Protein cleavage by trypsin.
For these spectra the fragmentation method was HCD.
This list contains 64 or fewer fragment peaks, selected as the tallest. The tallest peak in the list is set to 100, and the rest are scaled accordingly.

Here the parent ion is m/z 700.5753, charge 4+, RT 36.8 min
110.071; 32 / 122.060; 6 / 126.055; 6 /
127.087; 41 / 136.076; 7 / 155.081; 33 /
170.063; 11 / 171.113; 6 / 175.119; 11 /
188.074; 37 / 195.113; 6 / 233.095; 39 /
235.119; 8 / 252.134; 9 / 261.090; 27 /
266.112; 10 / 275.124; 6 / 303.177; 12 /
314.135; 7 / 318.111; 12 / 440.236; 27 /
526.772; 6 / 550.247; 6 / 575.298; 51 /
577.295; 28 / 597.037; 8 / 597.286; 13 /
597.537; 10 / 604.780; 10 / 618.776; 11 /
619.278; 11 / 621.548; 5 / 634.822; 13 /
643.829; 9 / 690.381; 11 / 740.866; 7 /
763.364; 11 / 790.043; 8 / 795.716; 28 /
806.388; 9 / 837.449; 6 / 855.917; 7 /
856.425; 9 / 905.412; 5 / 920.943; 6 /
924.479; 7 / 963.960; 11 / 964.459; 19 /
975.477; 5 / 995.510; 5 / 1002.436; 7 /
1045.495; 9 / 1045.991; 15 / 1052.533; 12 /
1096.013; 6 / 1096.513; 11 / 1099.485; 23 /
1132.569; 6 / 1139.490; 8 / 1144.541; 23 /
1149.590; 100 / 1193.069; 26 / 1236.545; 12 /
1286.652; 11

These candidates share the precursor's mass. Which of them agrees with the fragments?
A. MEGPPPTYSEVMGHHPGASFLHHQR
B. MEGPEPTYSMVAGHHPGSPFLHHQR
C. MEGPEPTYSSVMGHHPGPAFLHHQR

A, which is MEGPPPTYSEVMGHHPGASFLHHQR. The counts of b and y ions that match are 26 for A, 10 for B and 10 for C.

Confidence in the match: 99%
Ion assignments: {"110.071": "Imm-H", "127.087": "GP-CO internal", "136.076": "Imm-Y", "155.081": "GP internal", "175.119": "y1", "195.113": "PP internal", "233.095": "a2", "235.119": "HP internal", "252.134": "GPP internal", "261.090": "b2", "275.124": "HH internal", "303.177": "y2", "318.111": "b3", "440.236": "y3", "526.772": "y9++", "575.298": "y10++", "577.295": "y4", "634.822": "y11-H2O++", "643.829": "y11++", "690.381": "y5", "740.866": "y13++", "763.364": "y20+++", "795.716": "y21+++", "806.388": "y14++", "837.449": "y6", "855.917": "y15++", "856.425": "y15++ isotope", "924.479": "y7", "963.960": "y17++", "964.459": "y17++ isotope", "995.510": "y8", "1045.495": "y18++", "1045.991": "y18++ isotope", "1052.533": "y9", "1096.013": "y19++", "1096.513": "y19++ isotope", "1132.569": "y10-NH3", "1144.541": "y20++", "1149.590": "y10", "1193.069": "y21++", "1286.652": "y11"}